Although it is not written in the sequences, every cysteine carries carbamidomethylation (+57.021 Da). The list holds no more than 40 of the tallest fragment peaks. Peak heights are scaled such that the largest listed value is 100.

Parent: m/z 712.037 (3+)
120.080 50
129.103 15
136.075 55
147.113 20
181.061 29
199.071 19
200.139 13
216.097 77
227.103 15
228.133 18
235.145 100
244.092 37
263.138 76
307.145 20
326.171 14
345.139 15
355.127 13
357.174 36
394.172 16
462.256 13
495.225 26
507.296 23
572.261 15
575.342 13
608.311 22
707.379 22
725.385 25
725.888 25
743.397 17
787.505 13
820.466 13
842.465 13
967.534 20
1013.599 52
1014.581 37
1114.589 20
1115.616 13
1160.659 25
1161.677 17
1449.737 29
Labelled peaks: 216.097 b2, 120.080 Imm-F, 1449.737 y12, 495.225 y4, 725.888 y12^2+ 13C, 725.385 y12^2+, 507.296 int(FFIV), 608.311 y5, 707.379 y6, 307.145 y2, 1114.589 y9, 147.113 y1, 967.534 y8, 199.071 b2-NH3, 394.172 y3, 129.103 y1-H2O, 572.261 b5, 345.139 b3, 820.466 y7
Peptide: SQENLIPTHFFIVLTSCK
Certainty: almost certain
Modified residues: only the fixed ones
Monoisotopic mass: 2133.0929 Da
Protein: Ectonucleotide pyrophosphatase/phosphodiesterase family member 1 (Enpp1, Q924C3)
Location: 803-820
Neutral mass: 2133.089 Da

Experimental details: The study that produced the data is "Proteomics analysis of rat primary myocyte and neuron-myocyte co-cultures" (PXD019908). Species: Rattus norvegicus. Conditions of this sample: material: neonatal cardiomyocyte and sympathetic neuron co-culture cells; treatment: co-culture with sympathetic stellate neurons. Digested with trypsin. Spectrometer: Q Exactive.